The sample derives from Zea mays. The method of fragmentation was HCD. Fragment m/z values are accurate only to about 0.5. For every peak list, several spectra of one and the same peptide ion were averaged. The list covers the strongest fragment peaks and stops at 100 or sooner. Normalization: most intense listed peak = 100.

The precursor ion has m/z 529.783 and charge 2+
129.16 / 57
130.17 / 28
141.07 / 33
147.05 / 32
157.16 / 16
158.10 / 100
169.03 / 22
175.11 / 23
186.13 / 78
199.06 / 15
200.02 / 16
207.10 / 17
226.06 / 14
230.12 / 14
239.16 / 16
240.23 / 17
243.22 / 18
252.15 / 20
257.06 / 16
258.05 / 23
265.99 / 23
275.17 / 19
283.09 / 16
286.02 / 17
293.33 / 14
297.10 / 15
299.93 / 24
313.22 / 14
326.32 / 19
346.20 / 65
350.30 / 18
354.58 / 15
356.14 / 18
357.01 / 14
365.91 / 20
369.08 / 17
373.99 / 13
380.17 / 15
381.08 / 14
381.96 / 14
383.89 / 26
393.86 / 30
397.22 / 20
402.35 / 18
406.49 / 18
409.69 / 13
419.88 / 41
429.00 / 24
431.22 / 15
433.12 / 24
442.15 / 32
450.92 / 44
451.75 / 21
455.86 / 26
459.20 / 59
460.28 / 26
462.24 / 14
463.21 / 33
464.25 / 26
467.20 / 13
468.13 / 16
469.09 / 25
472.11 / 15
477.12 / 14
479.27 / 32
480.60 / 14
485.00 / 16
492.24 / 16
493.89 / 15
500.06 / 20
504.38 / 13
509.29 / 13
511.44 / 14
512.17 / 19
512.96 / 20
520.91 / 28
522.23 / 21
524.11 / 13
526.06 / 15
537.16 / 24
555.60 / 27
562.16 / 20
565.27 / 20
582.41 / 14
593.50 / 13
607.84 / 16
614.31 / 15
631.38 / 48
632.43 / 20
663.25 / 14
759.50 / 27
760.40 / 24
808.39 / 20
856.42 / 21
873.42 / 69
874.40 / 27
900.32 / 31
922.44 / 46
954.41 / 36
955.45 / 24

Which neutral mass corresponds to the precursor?
1057.551 Da, from (m/z − 1.00728) × 2.

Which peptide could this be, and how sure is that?
NANQTALAQK
Match probability: 99%
Other contenders: none

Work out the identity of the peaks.
* 129.16 = y_1-H2O
* 147.05 = y_1
* 158.10 = a_2
* 169.03 = b_2-NH3
* 186.13 = b_2
* 275.17 = y_2
* 283.09 = b_3-NH3
* 299.93 = b_3
* 346.20 = y_3
* 459.20 = y_4
* 520.91 = p-H2O²⁺
* 631.38 = y_6
* 632.43 = y_6 isotope
* 759.50 = y_7
* 873.42 = y_8
* 874.40 = y_8 isotope

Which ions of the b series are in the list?
b2 and b3.

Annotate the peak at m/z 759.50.
At m/z 759.50: y_7, corresponding to the last 7 residues (QTALAQK), charge 1+.

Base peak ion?
The peak at m/z 158.10 comes from a_2, that is, the first 2 residues (NA), charge 1+, minus CO.